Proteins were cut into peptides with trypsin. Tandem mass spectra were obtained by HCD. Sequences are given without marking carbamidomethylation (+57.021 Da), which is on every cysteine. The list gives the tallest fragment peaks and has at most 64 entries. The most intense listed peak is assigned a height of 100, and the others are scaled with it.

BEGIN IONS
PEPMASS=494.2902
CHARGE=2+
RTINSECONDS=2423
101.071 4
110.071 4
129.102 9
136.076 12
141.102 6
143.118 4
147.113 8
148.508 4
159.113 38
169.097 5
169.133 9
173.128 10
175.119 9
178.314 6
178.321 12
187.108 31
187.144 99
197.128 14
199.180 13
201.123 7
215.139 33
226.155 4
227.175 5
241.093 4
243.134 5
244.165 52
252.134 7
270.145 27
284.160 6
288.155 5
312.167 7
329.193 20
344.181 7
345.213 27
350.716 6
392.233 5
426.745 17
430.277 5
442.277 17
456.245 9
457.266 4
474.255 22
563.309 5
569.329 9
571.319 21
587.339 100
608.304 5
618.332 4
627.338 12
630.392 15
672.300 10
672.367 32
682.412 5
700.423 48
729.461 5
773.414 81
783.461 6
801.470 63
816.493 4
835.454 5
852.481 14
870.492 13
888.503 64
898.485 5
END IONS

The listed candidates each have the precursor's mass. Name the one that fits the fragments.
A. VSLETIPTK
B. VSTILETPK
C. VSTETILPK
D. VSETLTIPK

The answer is VSTILETPK, option B. Series b and y, matched ions: 5 for A, 11 for B, 8 for C and 5 for D.

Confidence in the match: 99%
Fragment annotation:
587.339 → y5
187.144 → TI-CO internal
888.503 → y8
801.470 → y7
244.165 → y2
700.423 → y6
159.113 → a2
215.139 → TI internal
187.108 → b2
270.145 → b3-H2O
345.213 → y3
474.255 → y4
197.128 → TI-H2O internal
199.180 → IL-CO internal
870.492 → y8-H2O
129.102 → y1-H2O
569.329 → y5-H2O
456.245 → y4-H2O
147.113 → y1
344.181 → LET internal
350.716 → y6^2+
783.461 → y7-H2O
243.134 → LE internal
169.097 → b2-H2O
392.233 → y7-H2O^2+
227.175 → IL internal
682.412 → y6-H2O
288.155 → b3
457.266 → TILE internal
226.155 → y2-H2O